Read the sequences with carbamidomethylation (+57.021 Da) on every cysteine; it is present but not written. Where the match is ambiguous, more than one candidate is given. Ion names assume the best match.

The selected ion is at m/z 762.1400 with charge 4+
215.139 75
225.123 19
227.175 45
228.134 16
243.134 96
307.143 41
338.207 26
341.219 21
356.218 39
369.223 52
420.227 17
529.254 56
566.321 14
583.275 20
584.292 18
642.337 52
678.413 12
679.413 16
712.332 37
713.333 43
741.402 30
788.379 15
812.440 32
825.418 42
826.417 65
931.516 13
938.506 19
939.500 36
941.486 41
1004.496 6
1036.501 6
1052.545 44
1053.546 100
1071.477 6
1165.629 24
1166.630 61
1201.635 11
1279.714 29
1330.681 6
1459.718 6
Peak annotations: 227.175 [b2] | 369.223 [y3] | 529.254 [y4] | 642.337 [y5] | 741.402 [y6] | 812.440 [y7] | 941.486 [y8] | 1201.635 [y10] | 1330.681 [y11] | 1459.718 [y12]
Call: LLYGTEVHTDTNKIEEFLEAVLCPPR with an M+1 precursor
Estimated confidence: likely
Not ruled out: LLYGTEVHTDTN(+0.98)KIEEFLEAVLCPPR (unlikely)
The extra dalton could be deamidation or an isotope peak.
From protein: Chloride intracellular channel protein 1 (CLIC1, O00299)
Precursor neutral mass: 3044.531 Da (M+1 peak)

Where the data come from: The sample was prepared from Homo sapiens. Conditions of this sample: strain: OVISE; material: cultured cells; genotype: ARID1A mutant with tet-inducible wild-type ARID1A; treatment: vehicle (DMSO); time: 96 h; medium: RPMI 1640 with 10% fetal calf serum. Note that fragmentation was by HCD.